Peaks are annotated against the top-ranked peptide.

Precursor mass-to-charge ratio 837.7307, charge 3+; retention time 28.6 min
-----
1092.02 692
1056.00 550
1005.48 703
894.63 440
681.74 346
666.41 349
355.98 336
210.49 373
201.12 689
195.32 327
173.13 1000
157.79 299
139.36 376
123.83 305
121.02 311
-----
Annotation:
ion	m/z
y19++	1005.48
y20++ +T	1056.00
b2 +SL	201.12
a2	173.13
Best hit: SLEATDTSWVAGEAPAREFACTAK (uncertain)
Precursor neutral mass: 2510.170 Da

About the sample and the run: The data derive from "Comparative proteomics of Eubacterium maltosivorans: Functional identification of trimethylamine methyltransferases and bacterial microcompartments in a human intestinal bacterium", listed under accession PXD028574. Organism of origin: Eubacterium maltosivorans. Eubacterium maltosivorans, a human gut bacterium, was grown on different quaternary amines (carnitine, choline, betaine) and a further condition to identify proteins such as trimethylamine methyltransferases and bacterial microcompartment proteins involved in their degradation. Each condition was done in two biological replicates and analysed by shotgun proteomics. Experimental condition: material: cells; medium: basal medium with 2.5 g/L peptone and 2.5 g/L yeast extract; treatment: carnitine; dose: 20 mM; time: late exponential phase. Cleavage enzyme: trypsin. Spectra from Orbitrap Exploris 480, fragmentation method HCD.